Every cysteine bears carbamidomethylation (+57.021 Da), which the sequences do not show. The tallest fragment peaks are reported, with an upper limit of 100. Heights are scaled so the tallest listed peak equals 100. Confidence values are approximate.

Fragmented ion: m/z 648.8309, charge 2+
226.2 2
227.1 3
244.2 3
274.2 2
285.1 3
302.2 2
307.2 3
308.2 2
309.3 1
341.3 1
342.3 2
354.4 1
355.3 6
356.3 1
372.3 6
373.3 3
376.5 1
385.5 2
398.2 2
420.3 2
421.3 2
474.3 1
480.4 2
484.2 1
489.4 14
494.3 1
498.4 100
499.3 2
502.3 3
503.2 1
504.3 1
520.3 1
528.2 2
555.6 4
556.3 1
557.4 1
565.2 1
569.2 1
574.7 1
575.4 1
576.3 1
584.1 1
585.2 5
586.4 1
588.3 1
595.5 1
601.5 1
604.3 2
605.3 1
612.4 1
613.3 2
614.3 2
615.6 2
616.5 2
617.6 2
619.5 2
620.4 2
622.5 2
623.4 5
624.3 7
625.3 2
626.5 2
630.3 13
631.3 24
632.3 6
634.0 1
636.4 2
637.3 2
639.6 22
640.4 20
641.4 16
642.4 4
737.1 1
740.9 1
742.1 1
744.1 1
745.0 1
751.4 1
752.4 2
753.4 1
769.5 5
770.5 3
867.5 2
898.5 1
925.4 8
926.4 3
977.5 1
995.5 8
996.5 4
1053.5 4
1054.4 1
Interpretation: WDPEKPGDKPK - confident, 99%
Modified residues: none | Precursor mass error: -2.9 ppm | Intensity explained: 58% | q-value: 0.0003 | Precursor neutral mass: 1295.647 Da
Assigned peaks: y2-NH3 (227.1) | y2 (244.2) | b2-NH3 (285.1) | y3-NH3 (355.3) | y3-NH3 iso1 (356.3) | y3 (372.3) | y9-H2O++ (489.4) | y9++ (498.4) | y6-H2O (623.4) | y6-NH3 (624.3) | y6-NH3 iso1 (625.3) | prec-H2O++ (639.6) | y6 (641.4) | y6 iso1 (642.4) | y7-NH3 (752.4) | y7 (769.5) | y7 iso1 (770.5) | b8 (925.4) | b8 iso1 (926.4) | y9 (995.5) | y9 iso1 (996.5) | b9 (1053.5) | b9 iso1 (1054.4)

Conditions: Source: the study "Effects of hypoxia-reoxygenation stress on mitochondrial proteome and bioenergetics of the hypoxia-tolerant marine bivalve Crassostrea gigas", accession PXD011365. The specimen is from Magallana gigas. Sample details: material: gill mitochondria; extract: phosphoprotein-enriched mitochondrial proteins. The sample was digested using trypsin. The fragment scans are low resolution (about ±0.5 m/z).